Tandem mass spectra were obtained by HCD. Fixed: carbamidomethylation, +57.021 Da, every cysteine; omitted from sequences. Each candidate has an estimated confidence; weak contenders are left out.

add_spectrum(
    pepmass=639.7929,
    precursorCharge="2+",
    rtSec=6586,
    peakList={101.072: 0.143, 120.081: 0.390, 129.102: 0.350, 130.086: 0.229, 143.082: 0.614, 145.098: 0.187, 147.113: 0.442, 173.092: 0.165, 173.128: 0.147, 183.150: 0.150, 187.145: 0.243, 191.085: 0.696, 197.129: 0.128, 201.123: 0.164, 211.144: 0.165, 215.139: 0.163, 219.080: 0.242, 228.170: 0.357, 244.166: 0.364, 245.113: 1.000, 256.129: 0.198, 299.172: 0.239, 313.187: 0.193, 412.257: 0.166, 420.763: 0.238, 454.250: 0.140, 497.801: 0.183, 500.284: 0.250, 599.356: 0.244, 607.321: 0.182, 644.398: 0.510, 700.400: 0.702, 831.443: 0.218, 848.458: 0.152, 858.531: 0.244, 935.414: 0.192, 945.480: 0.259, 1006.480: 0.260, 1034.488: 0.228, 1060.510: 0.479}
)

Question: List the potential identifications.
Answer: SMDNMTVRVPE
Chance of being right: 99%

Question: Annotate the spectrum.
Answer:
191.09  a2
219.08  b2
245.11  y2
500.28  y4
599.36  y5
700.40  y6
831.44  y7
935.41  b8
945.48  y8
1006.48  a9
1034.49  b9
1060.51  y9